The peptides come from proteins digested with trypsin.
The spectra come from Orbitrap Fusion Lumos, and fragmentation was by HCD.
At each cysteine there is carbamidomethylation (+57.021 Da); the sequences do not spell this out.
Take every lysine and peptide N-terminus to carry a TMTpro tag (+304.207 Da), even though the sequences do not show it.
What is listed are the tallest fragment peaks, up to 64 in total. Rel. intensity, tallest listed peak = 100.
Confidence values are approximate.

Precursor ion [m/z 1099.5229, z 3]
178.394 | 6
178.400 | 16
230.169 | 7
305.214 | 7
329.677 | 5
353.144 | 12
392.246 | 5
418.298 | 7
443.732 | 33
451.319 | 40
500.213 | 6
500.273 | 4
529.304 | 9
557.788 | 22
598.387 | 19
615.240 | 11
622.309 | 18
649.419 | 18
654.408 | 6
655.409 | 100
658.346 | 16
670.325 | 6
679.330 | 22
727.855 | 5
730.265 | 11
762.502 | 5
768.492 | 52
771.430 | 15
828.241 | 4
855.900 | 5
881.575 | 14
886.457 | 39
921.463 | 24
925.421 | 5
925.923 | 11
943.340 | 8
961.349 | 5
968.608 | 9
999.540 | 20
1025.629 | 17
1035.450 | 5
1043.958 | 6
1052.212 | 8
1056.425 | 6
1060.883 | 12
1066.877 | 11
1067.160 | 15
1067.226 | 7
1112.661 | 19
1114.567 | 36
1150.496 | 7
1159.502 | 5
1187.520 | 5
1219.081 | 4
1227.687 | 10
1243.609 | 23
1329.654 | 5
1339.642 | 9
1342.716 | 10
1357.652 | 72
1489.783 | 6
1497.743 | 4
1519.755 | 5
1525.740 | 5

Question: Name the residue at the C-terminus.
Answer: Lysine, written K.

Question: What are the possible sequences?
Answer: SHELDIDENPAS(+79.97)DFDDSGSLLGFK (very high, 99%)

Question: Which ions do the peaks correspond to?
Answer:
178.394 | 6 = none
178.400 | 16 = none
230.169 | 7 = none
305.214 | 7 = cleaved tag
329.677 | 5 = b3++
353.144 | 12 = none
392.246 | 5 = b1
418.298 | 7 = none
443.732 | 33 = b5++
451.319 | 40 = y1
500.213 | 6 = none
500.273 | 4 = b6++
529.304 | 9 = b2
557.788 | 22 = b7++
598.387 | 19 = y2
615.240 | 11 = none
622.309 | 18 = b8++
649.419 | 18 = none
654.408 | 6 = none
655.409 | 100 = y3
658.346 | 16 = b3
670.325 | 6 = b9-H2O++
679.330 | 22 = b9++
727.855 | 5 = b10++
730.265 | 11 = none
762.502 | 5 = none
768.492 | 52 = y4
771.430 | 15 = b4
828.241 | 4 = none
855.900 | 5 = none
881.575 | 14 = y5
886.457 | 39 = b5
921.463 | 24 = y15-H3PO4++
925.421 | 5 = none
925.923 | 11 = none
943.340 | 8 = none
961.349 | 5 = none
968.608 | 9 = y6
999.540 | 20 = b6
1025.629 | 17 = y7
1035.450 | 5 = none
1043.958 | 6 = b16-H3PO4++
1052.212 | 8 = none
1056.425 | 6 = none
1060.883 | 12 = none
1066.877 | 11 = none
1067.160 | 15 = none
1067.226 | 7 = none
1112.661 | 19 = y8
1114.567 | 36 = b7
1150.496 | 7 = none
1159.502 | 5 = b19-H3PO4++
1187.520 | 5 = none
1219.081 | 4 = none
1227.687 | 10 = y9
1243.609 | 23 = b8
1329.654 | 5 = a9
1339.642 | 9 = b9-H2O
1342.716 | 10 = y10
1357.652 | 72 = b9
1489.783 | 6 = y11
1497.743 | 4 = a11
1519.755 | 5 = none
1525.740 | 5 = b11